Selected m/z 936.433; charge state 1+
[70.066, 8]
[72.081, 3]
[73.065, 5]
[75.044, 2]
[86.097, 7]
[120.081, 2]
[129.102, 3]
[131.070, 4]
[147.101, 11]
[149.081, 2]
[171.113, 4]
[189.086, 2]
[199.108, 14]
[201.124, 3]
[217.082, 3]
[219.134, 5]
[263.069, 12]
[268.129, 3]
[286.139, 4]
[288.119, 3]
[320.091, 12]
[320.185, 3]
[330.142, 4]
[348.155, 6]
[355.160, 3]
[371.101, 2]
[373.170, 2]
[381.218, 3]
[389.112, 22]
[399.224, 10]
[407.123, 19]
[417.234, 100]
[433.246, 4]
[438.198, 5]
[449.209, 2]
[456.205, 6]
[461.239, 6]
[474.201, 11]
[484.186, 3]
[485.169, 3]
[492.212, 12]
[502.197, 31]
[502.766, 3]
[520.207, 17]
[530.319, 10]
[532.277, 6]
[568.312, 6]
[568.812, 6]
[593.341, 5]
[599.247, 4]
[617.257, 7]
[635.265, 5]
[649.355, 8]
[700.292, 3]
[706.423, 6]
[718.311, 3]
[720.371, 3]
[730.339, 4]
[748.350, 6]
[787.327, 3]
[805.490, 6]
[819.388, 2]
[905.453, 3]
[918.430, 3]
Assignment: M(+15.99)DGSLPTSL
Assignment confidence: 0.99
PTMs: oxidation on M1 | Formula: C38H65N9O16S | Calculated mass: 935.4270 Da | Intensity explained: 67% | Bonds covered: 6 of 8 | From protein: E3 ubiquitin-protein ligase HUWE1 (HUWE1, Q7Z6Z7) | Taxon: Homo sapiens | Observed mass: 935.426 Da | Stretches of unproven order: M1-D2, S8-L9
Peak labels: 219.134 is y2; 320.185 is y3; 417.234 is y4; 530.319 is y5; 263.069 is b2; 320.091 is b3; 407.123 is b4; 520.207 is b5; 617.257 is b6; 718.311 is b7; 201.124 is y2-H2O; 399.224 is y4-H2O; 389.112 is b4-H2O; 456.205 is b5-CH4SO; 502.197 is b5-H2O; 599.247 is b6-H2O; 700.292 is b7-H2O; 787.327 is b8-H2O; 492.212 is a5; 918.430 is p-H2O; 171.113 is int. PT-CO; 189.086 is int. TS; 199.108 is int. PT; 268.129 is int. PTS-H2O; 286.139 is int. PTS; 373.170 is int. DGSL; 70.066 is P immonium; 86.097 is L/I immonium

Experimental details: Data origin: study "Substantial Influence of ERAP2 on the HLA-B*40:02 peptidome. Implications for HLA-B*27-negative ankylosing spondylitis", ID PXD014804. Derived from Homo sapiens. Sample details: strain: HMy2.C1R transfected with HLA-B*40:02; material: B lymphoblastoid cells; extract: HLA class I-bound peptides (W6/32 immunoaffinity, acid elution). Prep note: protease digestion skipped. The instrument in this experiment was Q Exactive; ions were fragmented by HCD.